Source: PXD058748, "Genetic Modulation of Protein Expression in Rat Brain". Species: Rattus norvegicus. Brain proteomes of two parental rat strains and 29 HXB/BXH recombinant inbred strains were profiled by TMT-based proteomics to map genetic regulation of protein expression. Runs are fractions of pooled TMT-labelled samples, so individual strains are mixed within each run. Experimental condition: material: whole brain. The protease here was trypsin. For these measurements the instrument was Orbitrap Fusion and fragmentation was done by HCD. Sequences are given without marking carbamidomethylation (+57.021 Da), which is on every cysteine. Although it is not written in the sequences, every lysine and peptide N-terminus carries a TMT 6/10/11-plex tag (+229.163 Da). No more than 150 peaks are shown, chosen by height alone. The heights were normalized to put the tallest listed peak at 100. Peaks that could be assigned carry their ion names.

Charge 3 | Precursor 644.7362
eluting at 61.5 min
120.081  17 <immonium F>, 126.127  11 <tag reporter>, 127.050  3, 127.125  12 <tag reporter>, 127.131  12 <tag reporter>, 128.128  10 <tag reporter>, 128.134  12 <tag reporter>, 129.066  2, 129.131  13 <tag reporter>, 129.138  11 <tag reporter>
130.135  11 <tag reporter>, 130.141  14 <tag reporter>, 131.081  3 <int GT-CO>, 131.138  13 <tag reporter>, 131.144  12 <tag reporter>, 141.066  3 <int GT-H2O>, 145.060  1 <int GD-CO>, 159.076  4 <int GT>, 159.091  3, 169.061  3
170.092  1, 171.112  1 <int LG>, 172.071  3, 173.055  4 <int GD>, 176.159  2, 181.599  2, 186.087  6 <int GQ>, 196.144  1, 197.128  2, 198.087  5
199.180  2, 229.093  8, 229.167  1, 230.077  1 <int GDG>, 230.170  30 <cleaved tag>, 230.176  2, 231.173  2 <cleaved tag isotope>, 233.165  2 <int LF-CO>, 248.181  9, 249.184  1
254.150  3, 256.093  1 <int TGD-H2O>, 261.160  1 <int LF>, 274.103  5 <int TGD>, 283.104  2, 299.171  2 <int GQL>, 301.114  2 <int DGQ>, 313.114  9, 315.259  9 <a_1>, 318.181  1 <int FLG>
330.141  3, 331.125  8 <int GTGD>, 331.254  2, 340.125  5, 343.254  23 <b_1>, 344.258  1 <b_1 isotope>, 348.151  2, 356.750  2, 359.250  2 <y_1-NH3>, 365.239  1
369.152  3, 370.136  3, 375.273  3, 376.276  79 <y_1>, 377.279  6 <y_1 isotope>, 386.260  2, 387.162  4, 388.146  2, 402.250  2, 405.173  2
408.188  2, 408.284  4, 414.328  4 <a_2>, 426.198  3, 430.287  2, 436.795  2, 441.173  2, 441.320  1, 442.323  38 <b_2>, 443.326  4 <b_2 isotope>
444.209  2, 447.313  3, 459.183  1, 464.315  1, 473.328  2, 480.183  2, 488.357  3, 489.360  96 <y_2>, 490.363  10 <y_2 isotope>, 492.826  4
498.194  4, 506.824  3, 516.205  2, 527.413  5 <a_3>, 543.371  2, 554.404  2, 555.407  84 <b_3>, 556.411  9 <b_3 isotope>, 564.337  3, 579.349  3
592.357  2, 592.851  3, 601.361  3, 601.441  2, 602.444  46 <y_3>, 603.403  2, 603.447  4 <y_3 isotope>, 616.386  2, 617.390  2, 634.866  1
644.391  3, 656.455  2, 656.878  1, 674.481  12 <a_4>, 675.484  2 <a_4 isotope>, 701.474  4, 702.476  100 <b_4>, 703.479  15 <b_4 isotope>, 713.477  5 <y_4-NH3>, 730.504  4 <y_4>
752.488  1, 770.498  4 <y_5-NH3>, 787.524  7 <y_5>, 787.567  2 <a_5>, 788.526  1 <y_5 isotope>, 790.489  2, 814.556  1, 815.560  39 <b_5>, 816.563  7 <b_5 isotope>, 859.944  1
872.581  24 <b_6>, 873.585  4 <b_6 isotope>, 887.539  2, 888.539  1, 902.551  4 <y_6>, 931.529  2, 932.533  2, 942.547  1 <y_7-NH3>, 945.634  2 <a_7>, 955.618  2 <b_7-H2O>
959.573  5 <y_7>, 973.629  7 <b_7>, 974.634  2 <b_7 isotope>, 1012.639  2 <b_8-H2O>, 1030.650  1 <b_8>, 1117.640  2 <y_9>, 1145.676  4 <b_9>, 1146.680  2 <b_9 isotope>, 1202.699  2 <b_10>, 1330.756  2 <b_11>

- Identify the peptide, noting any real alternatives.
  IVLFLGTGDGQLLK
Estimated confidence: 99%

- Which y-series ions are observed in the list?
  y1, y2, y3, y4, y5, y6, y7 and y9.